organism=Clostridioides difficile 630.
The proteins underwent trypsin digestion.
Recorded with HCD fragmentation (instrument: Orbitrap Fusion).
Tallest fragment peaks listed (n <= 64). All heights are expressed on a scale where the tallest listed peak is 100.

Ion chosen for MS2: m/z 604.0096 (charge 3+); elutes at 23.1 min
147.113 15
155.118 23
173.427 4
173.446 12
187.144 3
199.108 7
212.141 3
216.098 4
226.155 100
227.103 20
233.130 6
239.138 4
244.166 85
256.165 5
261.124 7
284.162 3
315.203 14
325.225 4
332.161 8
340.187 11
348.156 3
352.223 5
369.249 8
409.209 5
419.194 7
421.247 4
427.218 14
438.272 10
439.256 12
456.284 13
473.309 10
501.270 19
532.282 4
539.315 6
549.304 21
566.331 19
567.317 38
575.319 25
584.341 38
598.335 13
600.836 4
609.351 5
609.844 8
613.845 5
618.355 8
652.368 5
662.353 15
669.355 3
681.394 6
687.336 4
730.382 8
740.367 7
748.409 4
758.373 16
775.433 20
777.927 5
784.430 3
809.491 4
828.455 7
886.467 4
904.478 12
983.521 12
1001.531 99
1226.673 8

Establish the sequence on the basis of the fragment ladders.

The precursor ion at m/z 604.0096 carries charge 3+, so its neutral mass is 1809.007 Da.

y ions, from the C-terminus, starting at water plus a proton (19.018):
y1 147.113: +128.095 = K
y2 244.166: +97.053 = P
y3 315.203: +71.037 = A
y5 575.319: +260.116 = tentatively L/I + M(+15.99), or P + Y, order unknown
y6 662.353: +87.034 = S
y7 775.433: +113.080 = L/I
y8 904.478: +129.045 = E
y9 1001.531: +97.053 = P
y11 1226.673: +225.142 = tentatively K + P, order unknown
MH+ minus the last y ion: 583.34 = a gap, not read here

Here is the b series, read from the N-terminus and starting from a proton (1.007):
b1 155.118: +154.111 = K with the terminal +26.02
b2 256.165: +101.047 = T
b3 369.249: +113.084 = L/I
b4 456.284: +87.035 = S
b5 584.341: +128.057 = Q
b6 681.394: +97.053 = P
b7 809.491: +128.097 = K

From these steps alone: [Delta:H(2)C(2)]-KTLSQPKPELS[260.116 Da]APK. L = Leu or Ile.

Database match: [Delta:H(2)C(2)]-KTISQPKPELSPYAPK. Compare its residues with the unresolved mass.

- PY: calculated 260.116, observed 260.116
Total: 1809.004 Da calculated, 1809.007 Da from the precursor.

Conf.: fairly confident
Peaks accounted for: y1 = 147.11 | b1 = 155.12 | internal PE-CO = 199.11 | internal SQ = 216.10 | y2-H2O = 226.16 | internal PE = 227.10 | internal PY-CO = 233.13 | b2-NH3 = 239.14 | y2 = 244.17 | b2 = 256.17 | internal PY = 261.12 | b5-NH3++ = 284.16 | y3 = 315.20 | internal PYA = 332.16 | internal PEL = 340.19 | internal SPY = 348.16 | b3-NH3 = 352.22 | b3 = 369.25 | internal SPYA = 419.19 | internal PELS = 427.22 | b4-H2O = 438.27 | b4-NH3 = 439.26 | b4 = 456.28 | y9++ = 501.27 | b5-H2O = 566.33 | b5-NH3 = 567.32 | y5 = 575.32 | b5 = 584.34 | parent-NH3+++ = 598.34 | b11-H2O++ = 609.35 | b11-NH3++ = 609.84 | y11++ = 613.85 | b11++ = 618.36 | internal PKPELS = 652.37 | y6 = 662.35 | y12-NH3++ = 669.36 | b6 = 681.39 | internal PELSPY = 687.34 | b13++ = 748.41 | y7 = 775.43 | y14++ = 777.93 | b7 = 809.49 | y15++ = 828.46 | y8-H2O = 886.47 | y8 = 904.48 | y9-H2O = 983.52 | y9 = 1001.53 | y11 = 1226.67